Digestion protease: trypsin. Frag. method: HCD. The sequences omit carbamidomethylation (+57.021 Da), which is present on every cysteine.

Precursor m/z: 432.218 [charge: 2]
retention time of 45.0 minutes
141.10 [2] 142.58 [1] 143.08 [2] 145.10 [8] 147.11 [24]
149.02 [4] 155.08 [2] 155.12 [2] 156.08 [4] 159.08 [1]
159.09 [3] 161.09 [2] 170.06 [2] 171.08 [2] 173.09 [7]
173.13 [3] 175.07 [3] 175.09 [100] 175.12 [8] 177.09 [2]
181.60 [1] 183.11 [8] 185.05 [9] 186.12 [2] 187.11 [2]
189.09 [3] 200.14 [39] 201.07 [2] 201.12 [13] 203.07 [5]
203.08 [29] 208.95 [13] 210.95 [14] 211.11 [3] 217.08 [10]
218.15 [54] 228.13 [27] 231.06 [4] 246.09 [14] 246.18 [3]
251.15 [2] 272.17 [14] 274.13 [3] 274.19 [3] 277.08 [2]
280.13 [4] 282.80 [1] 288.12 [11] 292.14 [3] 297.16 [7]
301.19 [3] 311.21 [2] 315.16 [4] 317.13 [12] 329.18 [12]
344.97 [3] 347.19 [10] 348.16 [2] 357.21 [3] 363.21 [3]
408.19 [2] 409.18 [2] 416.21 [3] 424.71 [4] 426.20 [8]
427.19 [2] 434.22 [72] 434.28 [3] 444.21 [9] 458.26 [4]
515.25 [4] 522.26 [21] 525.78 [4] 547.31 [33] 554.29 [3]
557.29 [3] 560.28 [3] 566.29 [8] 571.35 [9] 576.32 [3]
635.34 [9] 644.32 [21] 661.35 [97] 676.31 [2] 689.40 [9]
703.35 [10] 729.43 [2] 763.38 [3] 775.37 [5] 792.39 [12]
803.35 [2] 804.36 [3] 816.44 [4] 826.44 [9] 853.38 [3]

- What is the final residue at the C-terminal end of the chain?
  It is lysine (K).

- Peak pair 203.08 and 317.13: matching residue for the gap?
  The difference is 114.05, which corresponds to asparagine (N), residue mass 114.04.

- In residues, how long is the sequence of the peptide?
  Number of residues: 8.

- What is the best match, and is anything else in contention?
  AMNISEAK
Match confidence: 0.99

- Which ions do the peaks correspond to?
  147.11: y1; 175.09: a2; 189.09: internal-SE-CO; 200.14: y2-H2O; 201.12: y2-NH3; 203.08: b2; 217.08: internal-SE; 218.15: y2; 228.13: internal-NI; 246.09: internal-MN; 288.12: internal-SEA; 297.16: internal-NIS-H2O; 315.16: internal-NIS; 317.13: b3; 329.18: y3-H2O; 347.19: y3; 416.21: y4-H2O; 434.22: y4; 444.21: internal-NISE; 547.31: y5; 644.32: y6-NH3; 661.35: y6; 792.39: y7

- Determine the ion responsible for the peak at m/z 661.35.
  m/z 661.35 is due to y6, that is, the last 6 residues (NISEAK), charge 1+.

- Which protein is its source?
  RNA-binding protein (B9G79_16740, A0A1Z3NCD7, Bdellovibrio bacteriovorus), residues 73 to 80; number of other genes with the same peptide: 1.